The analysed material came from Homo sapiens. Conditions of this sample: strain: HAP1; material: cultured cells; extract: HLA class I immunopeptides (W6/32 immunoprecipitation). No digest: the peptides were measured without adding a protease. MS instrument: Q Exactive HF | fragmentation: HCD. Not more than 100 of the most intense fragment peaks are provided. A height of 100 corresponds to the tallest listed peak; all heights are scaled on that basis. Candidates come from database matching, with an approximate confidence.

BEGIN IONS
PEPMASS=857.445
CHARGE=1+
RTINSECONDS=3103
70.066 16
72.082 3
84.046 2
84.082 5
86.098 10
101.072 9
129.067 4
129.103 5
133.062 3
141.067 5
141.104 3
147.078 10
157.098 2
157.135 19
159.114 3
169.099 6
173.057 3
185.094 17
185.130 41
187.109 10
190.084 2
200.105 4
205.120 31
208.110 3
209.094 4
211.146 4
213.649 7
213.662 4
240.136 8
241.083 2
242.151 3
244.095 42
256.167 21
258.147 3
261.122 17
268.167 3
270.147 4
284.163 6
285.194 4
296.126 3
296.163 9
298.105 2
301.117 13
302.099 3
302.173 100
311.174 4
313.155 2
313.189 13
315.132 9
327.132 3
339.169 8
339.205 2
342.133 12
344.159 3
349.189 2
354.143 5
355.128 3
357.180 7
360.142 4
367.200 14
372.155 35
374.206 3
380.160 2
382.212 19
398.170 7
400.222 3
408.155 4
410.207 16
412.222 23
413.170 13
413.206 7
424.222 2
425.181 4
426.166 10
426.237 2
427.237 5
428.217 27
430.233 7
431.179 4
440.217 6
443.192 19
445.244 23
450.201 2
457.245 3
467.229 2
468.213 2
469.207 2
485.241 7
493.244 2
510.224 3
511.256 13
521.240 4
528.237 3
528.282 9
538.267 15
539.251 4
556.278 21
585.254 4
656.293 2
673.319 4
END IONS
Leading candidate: ALAGDQPSV (99%)
PTMs: none; Explained intensity: 62%; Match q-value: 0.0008; Observed mass: 856.438 Da
Identified fragments: P immonium (70.07); V immonium (72.08); Q-NH3 immonium (84.05); L/I immonium (86.10); Q immonium (101.07); internal AG (129.07); internal PS-CO (157.10); a2 (157.14); internal GD (173.06); internal PS (185.09); b2 (185.13); y2-H2O (187.11); y2 (205.12); internal LAG (242.15); internal DQ (244.10); b3 (256.17); y3-H2O (284.16); a4 (285.19); internal GDQ (301.12); y3 (302.17); internal QPS (313.16); b4 (313.19); internal LAGD (357.18); internal AGDQ (372.16); internal GDQP (398.17); a5 (400.22); b5-H2O (410.21); y4-H2O (412.22); y4-NH3 (413.21); b5 (428.22); y4 (430.23); y5-NH3 (528.24); a6 (528.28); b6-H2O (538.27); b6-NH3 (539.25); b6 (556.28); y6-NH3 (585.25); y7-NH3 (656.29); y7 (673.32)